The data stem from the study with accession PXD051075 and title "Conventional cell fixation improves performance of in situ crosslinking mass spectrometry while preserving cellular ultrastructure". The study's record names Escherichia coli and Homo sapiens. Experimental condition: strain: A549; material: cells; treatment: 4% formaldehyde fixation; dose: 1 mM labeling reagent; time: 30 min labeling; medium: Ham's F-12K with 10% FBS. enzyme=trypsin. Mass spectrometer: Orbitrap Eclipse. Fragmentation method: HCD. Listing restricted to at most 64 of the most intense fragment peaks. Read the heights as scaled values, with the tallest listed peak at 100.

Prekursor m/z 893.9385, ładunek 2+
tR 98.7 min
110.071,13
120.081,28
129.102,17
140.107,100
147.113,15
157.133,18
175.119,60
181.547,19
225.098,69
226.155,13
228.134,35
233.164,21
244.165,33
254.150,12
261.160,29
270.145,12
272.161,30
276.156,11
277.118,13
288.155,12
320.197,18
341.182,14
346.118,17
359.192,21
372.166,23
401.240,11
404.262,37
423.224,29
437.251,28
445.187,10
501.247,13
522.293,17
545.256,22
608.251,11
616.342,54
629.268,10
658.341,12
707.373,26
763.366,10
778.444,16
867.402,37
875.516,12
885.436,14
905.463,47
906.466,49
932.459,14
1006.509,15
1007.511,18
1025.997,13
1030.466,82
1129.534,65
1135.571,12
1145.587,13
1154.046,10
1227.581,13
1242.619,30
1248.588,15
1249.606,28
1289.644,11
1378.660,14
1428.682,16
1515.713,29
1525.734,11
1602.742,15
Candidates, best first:
- K(prop)SSGEIVYC(cam)GQVFEK 90%
Mass error: +1.0 ppm; Explained intensity: 39%; Backbone bonds with an ion: 12 of 14; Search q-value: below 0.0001; From protein: Large ribosomal subunit protein eL20 (RPL18A, Q02543); Residues: 56-70; Order taken from the database: G4-E5, G10-Q11
Ions assigned: 120.08 [immonium F], 129.10 [y1-H2O], 147.11 [y1], 157.13 [a1], 244.17 [a2], 254.15 [b2-H2O], 272.16 [b2], 276.16 [y2], 341.18 [b3-H2O], 346.12 [int(C(cam)GQ)], 359.19 [b3], 423.22 [y3], 445.19 [int(C(cam)GQV)], 522.29 [y4], 545.26 [b5], 658.34 [b6], 707.37 [y6], 867.40 [y7], 1030.47 [y8], 1129.53 [y9], 1242.62 [y10], 1428.68 [y12], 1515.71 [y13], 1602.74 [y14]